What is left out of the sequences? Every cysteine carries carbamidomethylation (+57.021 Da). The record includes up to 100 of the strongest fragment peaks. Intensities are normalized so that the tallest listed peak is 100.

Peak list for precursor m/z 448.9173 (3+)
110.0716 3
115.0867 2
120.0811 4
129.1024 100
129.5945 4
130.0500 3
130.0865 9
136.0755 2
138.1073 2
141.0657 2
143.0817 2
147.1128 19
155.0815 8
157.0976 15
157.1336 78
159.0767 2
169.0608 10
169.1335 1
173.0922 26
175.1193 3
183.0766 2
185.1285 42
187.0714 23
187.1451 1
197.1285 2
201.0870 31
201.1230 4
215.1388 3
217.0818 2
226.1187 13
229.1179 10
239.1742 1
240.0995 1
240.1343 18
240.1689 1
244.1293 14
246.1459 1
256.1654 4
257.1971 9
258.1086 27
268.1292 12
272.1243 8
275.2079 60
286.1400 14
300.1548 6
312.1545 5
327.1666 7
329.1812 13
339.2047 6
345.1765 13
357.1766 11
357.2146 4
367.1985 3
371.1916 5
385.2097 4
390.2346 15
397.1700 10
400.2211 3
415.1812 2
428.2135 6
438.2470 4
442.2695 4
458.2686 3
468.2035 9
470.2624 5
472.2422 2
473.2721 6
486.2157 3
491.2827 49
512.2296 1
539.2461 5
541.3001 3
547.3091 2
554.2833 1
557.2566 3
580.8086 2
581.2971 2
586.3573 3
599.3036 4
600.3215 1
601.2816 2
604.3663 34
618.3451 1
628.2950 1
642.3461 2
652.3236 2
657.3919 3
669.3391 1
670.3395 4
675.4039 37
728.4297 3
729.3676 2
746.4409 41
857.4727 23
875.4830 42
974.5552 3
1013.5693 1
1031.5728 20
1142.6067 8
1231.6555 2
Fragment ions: 147.1128 (y1 +K) | 275.2079 (y2 +K) | 138.1073 (y2++) | 390.2346 (y3 +D) | 491.2827 (y4 +T) | 246.1459 (y4++) | 604.3663 (y5 +I) | 675.4039 (y6 +A) | 746.4409 (y7 +A) | 875.4830 (y8 +E) | 438.2470 (y8++) | 974.5552 (y9 +V) | 1031.5728 (y10 +G) | 580.8086 (y11++ +E) | 1231.6555 (y12 +A) | 185.1285 (b2 +LA) | 371.1916 (b4 +EG) | 470.2624 (b5 +V) | 599.3036 (b6 +E) | 670.3395 (b7 +A) | 129.1024 (y1-H2O) | 130.0865 (y1-NH3) | 257.1971 (y2-H2O) | 129.5945 (y2-NH3++) | 473.2721 (y4-H2O) | 586.3573 (y5-H2O) | 657.3919 (y6-H2O) | 728.4297 (y7-H2O) | 857.4727 (y8-H2O) | 1013.5693 (y10-H2O) | 1142.6067 (y11-H2O) | 581.2971 (b6-H2O) | 652.3236 (b7-H2O) | 157.1336 (a2) | 442.2695 (a5) | 642.3461 (a7) | 115.0867 (internal-AA-CO) | 143.0817 (internal-AA) | 157.0976 (internal-GV) | 159.0767 (internal-EG-CO) | 169.0608 (internal-EG-H2O) | 173.0922 (internal-AE-CO) | 183.0766 (internal-AE-H2O) | 187.0714 (internal-EG) | 187.1451 (internal-IT-CO) | 197.1285 (internal-IT-H2O) | 201.0870 (internal-AE) | 201.1230 (internal-VE-CO) | 215.1388 (internal-IT) | 217.0818 (internal-TD) | 229.1179 (internal-VE) | 240.0995 (internal-AEG-H2O) | 244.1293 (internal-DK) | 256.1654 (internal-AAI) | 258.1086 (internal-AEG) | 268.1292 (internal-EGV-H2O) | 272.1243 (internal-EAA) | 286.1400 (internal-EGV) | 300.1548 (internal-VEA) | 327.1666 (internal-TDK-H2O) | 345.1765 (internal-TDK) | 357.1766 (internal-AEGV) | 357.2146 (internal-AAIT) | 385.2097 (internal-EAAI) | 415.1812 (internal-EGVE)
Leading candidate: LAEGVEAAITDKK (prob. 99%)
Modifications: none
Calculated monoisotopic mass: 1343.7296 Da
Precursor mass error: +0.3 ppm
Bonds covered: 12 of 12
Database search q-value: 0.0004
Stretches of unproven order: none

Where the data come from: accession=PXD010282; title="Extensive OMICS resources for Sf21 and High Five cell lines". The study's record names Spodoptera frugiperda and Trichoplusia ni. Conditions of this sample: strain: Sf21; material: cells; extract: tryptic peptides, high pH reversed-phase prefractionated; method: MaxQuant Andromeda peak list, HCD FTMS. Enzymatic digestion was performed using trypsin. Note that fragments of known charge are reported as if singly charged.